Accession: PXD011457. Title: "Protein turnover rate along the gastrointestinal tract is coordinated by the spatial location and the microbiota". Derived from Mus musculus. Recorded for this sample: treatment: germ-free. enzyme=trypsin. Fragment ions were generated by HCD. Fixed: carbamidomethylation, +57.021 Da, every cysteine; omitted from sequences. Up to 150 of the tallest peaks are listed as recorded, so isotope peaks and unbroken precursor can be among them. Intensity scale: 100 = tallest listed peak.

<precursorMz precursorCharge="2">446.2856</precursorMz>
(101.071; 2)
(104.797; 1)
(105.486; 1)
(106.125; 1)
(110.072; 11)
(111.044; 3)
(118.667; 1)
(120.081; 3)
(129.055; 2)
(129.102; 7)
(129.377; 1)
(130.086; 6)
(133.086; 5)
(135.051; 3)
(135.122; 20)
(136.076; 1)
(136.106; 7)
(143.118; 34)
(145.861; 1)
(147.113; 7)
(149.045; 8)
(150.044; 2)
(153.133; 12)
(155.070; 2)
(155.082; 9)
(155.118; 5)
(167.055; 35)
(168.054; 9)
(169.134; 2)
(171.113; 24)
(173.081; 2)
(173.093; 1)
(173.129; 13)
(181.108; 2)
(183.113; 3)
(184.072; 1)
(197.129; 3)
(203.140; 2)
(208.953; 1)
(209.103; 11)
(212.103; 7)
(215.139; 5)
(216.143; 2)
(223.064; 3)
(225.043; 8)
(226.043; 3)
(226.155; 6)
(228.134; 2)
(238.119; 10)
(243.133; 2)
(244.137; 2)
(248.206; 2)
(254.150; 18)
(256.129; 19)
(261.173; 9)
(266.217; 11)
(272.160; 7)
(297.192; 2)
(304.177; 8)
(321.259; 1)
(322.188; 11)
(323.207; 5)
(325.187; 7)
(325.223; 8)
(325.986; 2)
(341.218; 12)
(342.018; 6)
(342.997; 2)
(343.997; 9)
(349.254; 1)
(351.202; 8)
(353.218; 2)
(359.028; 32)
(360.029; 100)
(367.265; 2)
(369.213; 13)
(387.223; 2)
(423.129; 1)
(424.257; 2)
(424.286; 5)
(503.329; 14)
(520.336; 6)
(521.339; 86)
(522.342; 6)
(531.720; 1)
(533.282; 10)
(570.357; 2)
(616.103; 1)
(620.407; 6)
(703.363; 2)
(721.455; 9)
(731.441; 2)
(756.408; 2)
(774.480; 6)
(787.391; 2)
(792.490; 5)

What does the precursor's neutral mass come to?
M = (m/z − 1.00728) × 2 = 890.557 Da.

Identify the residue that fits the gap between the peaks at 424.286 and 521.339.
Observed difference: 97.053. Matching residue: proline (P). Residue mass: 97.053.

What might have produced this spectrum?
VATVPGTLK[+6.0201]
Confidence in the match: 0.99

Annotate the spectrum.
ion	m/z
y1-H2O	135.122
y1-NH3	136.106
a2	143.118
y1	153.133
b2	171.113
int(PGT-H2O)	238.119
y2-H2O	248.206
b3-H2O	254.150
int(PGT)	256.129
y5(2+)	261.173
y2	266.217
b3	272.160
y3-H2O	349.254
b4-H2O	353.218
y3	367.265
int(ATVP)	369.213
y4	424.286
y5-H2O	503.329
y5	521.339
y5 iso1	522.342
y6	620.407
y7	721.455
y8-H2O	774.480
y8	792.490

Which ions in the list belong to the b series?
b2 and b3.

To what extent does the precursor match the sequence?
m/z (calc) = 446.2839; error = +3.8 ppm.

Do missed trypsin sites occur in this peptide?
Zero missed sites.

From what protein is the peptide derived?
Large ribosomal subunit protein uL30 (Rpl7, P14148), residues 11 to 19.